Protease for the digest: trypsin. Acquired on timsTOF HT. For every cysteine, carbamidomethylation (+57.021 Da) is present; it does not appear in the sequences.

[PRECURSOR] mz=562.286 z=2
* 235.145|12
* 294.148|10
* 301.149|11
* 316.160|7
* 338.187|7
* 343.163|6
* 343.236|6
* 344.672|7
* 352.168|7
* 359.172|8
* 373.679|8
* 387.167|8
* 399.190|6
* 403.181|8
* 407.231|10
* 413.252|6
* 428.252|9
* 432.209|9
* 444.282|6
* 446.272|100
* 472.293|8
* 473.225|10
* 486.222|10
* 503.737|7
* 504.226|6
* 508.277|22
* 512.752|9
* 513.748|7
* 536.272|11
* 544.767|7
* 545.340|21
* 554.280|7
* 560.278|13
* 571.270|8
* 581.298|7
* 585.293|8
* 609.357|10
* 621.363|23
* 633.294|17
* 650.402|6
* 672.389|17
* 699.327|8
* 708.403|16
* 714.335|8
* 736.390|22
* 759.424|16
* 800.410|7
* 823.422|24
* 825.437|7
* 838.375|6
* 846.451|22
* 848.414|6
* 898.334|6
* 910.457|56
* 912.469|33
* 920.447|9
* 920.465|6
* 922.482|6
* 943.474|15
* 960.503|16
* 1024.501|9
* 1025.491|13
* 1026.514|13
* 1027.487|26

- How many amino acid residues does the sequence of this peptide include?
  10 residues.

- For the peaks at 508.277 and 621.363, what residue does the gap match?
  Gap: 113.086 | Match: leucine or isoleucine (L/I) | Residue mass: 113.084

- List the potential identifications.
    VNSSDLTLM[+15.9949]K, 0.99

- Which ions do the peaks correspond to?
  y2 at 294.148, b3 at 301.149, y3-CH4SO at 343.236, int. SSDL at 403.181, y3 at 407.231, y4-CH4SO at 444.282, y4 at 508.277, y9^2+ at 512.752, y5 at 621.363, y6-CH4SO at 672.389, b7-H2O at 699.327, y6 at 736.390, y7-CH4SO at 759.424, y7 at 823.422, y8-CH4SO at 846.451, y8 at 910.457, y9-CH4SO at 960.503, y9 at 1024.501

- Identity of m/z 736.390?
  Assignment for m/z 736.390: y6, i.e. the last 6 residues (DLTLMK), charge 1+.

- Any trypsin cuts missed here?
  There are none.